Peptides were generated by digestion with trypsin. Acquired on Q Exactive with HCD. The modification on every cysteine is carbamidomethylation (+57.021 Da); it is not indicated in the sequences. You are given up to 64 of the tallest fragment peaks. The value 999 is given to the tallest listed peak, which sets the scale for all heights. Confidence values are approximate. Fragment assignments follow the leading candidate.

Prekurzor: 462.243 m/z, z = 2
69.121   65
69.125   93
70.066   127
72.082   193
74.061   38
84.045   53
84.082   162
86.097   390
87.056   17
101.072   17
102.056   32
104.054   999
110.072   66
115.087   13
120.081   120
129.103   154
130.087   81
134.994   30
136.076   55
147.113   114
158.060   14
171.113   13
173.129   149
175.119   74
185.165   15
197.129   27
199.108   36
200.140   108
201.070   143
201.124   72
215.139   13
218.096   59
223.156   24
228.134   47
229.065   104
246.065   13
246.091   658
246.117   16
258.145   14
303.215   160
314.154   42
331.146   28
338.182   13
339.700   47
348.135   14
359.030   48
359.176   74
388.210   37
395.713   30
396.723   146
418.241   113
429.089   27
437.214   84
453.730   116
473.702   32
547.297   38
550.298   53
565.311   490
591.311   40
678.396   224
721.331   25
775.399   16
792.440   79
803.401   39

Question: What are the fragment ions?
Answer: 147.113 y1 | 303.215 y2 | 418.241 y3 | 565.311 y4 | 678.396 y5 | 339.700 y5^2+ | 792.440 y6 | 396.723 y6^2+ | 246.091 b2 | 359.176 b3 | 129.103 y1-H2O | 130.087 y1-NH3 | 547.297 y4-H2O | 388.210 y6-NH3^2+ | 229.065 b2-NH3 | 218.096 a2 | 453.730 prec-NH3^2+ | 200.140 NI-CO internal | 228.134 NI internal | 84.082 immonium K-NH3 | 86.097 immonium L/I | 87.056 immonium N | 104.054 immonium M | 120.081 immonium F

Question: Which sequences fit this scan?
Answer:
1. MNIFDRK, probability 0.99